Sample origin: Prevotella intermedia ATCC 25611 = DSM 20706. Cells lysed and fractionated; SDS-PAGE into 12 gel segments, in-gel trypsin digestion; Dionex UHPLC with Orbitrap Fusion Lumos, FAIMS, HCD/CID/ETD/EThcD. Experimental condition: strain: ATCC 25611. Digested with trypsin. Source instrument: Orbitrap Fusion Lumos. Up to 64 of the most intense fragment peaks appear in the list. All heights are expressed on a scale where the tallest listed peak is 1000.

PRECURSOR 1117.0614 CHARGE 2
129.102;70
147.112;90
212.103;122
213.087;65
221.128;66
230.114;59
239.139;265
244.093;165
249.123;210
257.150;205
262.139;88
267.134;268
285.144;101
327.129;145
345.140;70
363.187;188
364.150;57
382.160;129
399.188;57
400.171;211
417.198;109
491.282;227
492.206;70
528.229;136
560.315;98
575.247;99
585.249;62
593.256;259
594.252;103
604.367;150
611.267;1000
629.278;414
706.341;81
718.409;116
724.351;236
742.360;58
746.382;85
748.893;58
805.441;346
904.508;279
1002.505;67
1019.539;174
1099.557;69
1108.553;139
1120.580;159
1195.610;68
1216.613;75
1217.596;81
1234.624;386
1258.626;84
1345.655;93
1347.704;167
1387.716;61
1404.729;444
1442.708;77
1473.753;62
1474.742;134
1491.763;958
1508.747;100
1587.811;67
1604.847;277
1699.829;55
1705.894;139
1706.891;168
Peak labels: 129.102 [y1-H2O], 147.112 [y1], 212.103 [internal QT-H2O], 230.114 [internal QT], 244.093 [internal DQ], 257.150 [a2], 262.139 [y2], 267.134 [b2-H2O], 285.144 [b2], 327.129 [internal DQT-H2O], 345.140 [internal DQT], 363.187 [y3], 382.160 [b3-H2O], 400.171 [b3], 491.282 [y4], 528.229 [b4], 604.367 [y5], 611.267 [b5-H2O], 629.278 [b5], 718.409 [y6], 724.351 [b6-H2O], 742.360 [b6], 746.382 [y14++], 805.441 [y7], 904.508 [y8], 1002.505 [y9-NH3], 1019.539 [y9], 1108.553 [precursor-NH3++], 1120.580 [y10], 1216.613 [y11-H2O], 1217.596 [y11-NH3], 1234.624 [y11], 1347.704 [y12], 1387.716 [y13-NH3], 1404.729 [y13], 1473.753 [y14-H2O], 1474.742 [y14-NH3], 1491.763 [y14], 1587.811 [y15-NH3], 1604.847 [y15], 1705.894 [y16], 1706.891 [y16 iso1]
Candidate peptides:
1) [Acetyl]-ELDQTISGLNTDVSNLKTDK, probability 0.85
Molecular formula: C93H157N25O38; Backbone bonds with an ion: 18 of 19; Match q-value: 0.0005; Measured neutral mass: 2232.108 Da